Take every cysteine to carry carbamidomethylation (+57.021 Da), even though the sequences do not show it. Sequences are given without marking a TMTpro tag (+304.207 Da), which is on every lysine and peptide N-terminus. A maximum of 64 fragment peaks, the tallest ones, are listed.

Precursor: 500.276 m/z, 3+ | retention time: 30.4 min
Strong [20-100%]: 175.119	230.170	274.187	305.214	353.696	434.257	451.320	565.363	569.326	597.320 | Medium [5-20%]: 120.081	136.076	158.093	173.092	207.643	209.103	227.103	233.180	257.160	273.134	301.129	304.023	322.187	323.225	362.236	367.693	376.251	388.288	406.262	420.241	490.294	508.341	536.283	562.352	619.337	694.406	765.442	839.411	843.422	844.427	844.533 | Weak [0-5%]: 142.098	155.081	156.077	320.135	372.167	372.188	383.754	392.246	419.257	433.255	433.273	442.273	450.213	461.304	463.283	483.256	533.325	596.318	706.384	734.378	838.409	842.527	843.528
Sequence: EYHAEGGK
Match probability: 0.99
Bonds covered: 7 of 7 | Species: Rattus norvegicus
Fragment assignments:
ion	m/z
imm Y	136.076
tag ion	305.214
b3^2	367.693
internal-YHA	372.167
a1	406.262
b1	434.257
y1	451.320
y2	508.341
y3	565.363
a2	569.326
b2	597.320
y4	694.406
a3	706.384
b3	734.378
y5	765.442

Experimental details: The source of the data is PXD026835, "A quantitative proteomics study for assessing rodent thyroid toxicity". Sample: Rattus norvegicus. Tissue lysed in RIPA buffer with inhibitors; SP3 digestion with trypsin; TMTpro 16-plex labelling; two fractions; nano-LC (UltiMate 3000, NanoMate ESI) on Q Exactive HF, top-15 data-dependent acquisition. Recorded for this sample: strain: Wistar (RjHan:WI), male; material: liver; fraction: 2. The enzyme used for digestion was trypsin. How were the spectra acquired? On Q Exactive HF, using HCD.